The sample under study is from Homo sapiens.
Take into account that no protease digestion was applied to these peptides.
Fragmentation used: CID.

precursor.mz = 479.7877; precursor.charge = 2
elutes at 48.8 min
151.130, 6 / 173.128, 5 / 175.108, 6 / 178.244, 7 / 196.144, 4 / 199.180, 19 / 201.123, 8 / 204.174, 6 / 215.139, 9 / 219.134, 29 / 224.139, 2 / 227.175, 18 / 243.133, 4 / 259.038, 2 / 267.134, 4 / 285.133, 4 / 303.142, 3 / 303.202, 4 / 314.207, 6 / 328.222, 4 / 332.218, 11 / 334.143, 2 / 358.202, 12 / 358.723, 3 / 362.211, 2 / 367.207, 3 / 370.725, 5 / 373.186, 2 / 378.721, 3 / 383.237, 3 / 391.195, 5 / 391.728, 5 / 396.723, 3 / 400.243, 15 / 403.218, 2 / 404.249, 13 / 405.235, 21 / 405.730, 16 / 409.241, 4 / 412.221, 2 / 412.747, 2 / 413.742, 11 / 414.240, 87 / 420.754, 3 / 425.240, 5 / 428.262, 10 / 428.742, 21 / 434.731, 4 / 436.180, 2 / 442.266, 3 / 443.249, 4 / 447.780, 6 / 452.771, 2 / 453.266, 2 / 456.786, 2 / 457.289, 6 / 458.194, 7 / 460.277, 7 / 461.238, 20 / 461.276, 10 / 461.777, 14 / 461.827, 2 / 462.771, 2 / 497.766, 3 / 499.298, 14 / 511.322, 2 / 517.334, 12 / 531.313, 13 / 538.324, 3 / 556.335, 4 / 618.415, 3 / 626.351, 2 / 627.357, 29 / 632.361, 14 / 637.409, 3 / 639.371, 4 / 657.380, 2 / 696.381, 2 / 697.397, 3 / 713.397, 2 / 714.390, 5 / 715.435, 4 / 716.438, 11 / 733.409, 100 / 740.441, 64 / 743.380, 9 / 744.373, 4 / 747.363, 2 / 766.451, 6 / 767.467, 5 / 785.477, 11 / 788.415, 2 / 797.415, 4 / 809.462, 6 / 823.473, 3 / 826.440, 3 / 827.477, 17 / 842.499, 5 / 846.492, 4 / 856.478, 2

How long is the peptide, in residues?
Its length is 9 residues.

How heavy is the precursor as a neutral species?
Using (m/z − 1.00728) × 2, the mass is 957.561 Da.

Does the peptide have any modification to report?
No reportable modification.

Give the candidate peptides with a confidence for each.
SRALAQLSL (99%)

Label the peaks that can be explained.
| m/z | ion |
|---|---|
| 414.240 | b8^2+ |
| 740.441 | b7 |
| 627.357 | b6 |
| 219.134 | y2 |
| 405.235 | b8-18^2+ |
| 827.477 | b8 |
| 405.730 | b8-17^2+ |
| 499.298 | b5 |
| 531.313 | y5 |
| 332.218 | y3 |
| 428.262 | b4 |
| 201.123 | y2-18 |
| 460.277 | y4 |
| 809.462 | b8-18 |
| 314.207 | y3-18 |
| 370.725 | b7^2+ |
| 715.435 | y7 |
| 443.249 | y4-17 |
| 442.266 | y4-18 |
| 362.211 | b7-17^2+ |
Likely also present: ILTDITKGV (2+), giving y2 175.108, b2 227.175, y3 303.202, b3 328.222, y4 404.249, y5 517.334, b5 556.335, y6 632.361, b6 657.380, y7 733.409, b7 785.477, b8 842.499, y8 846.492